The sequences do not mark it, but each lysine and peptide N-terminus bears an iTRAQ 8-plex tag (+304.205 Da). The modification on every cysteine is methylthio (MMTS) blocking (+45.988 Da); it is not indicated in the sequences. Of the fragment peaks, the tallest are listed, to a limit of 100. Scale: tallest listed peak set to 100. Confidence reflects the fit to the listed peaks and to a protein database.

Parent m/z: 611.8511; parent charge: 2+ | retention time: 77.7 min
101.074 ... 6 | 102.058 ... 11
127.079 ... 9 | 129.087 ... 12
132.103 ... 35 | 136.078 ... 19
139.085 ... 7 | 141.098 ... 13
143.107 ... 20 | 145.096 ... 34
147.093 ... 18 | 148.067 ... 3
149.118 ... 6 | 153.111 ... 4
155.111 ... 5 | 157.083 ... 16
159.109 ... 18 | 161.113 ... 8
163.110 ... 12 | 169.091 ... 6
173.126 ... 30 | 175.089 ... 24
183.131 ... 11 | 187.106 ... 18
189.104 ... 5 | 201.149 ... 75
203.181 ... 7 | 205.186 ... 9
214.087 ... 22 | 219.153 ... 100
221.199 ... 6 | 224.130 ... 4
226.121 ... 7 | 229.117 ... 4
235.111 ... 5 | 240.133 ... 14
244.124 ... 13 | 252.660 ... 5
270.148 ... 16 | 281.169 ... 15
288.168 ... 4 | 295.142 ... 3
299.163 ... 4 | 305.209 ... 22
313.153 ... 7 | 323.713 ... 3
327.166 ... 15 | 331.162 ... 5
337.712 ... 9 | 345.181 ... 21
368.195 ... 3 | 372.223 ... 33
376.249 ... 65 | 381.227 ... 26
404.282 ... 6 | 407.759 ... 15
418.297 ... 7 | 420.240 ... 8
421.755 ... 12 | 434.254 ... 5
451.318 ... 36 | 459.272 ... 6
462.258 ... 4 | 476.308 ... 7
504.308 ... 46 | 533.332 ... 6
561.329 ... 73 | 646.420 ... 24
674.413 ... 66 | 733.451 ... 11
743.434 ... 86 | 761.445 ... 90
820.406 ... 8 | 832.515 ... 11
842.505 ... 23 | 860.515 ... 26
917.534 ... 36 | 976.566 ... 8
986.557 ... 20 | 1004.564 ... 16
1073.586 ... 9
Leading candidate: AQGISVGSSL (low); else AQGLSVGSSL (low)
Peak labels for the leading candidate: 132.103: y1; 462.258: y5; 376.249: b1; 504.308: b2; 561.329: b3; 674.413: b4; 761.445: b5; 860.515: b6; 917.534: b7; 1004.564: b8; 743.434: b5-H2O; 842.505: b6-H2O; 986.557: b8-H2O; 1073.586: b9-H2O; 476.308: a2; 533.332: a3; 646.420: a4; 733.451: a5; 832.515: a6; 976.566: a8; 187.106: int. SV; 331.162: int. SVGS

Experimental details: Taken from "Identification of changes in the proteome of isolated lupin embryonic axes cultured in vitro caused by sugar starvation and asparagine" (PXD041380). The study's record names Lupinus albus and Lupinus mutabilis. Sample conditions: material: embryonic axes; time: 96 h in vitro culture; medium: Heller medium. enzyme=trypsin. The instrument in this experiment was Q Exactive.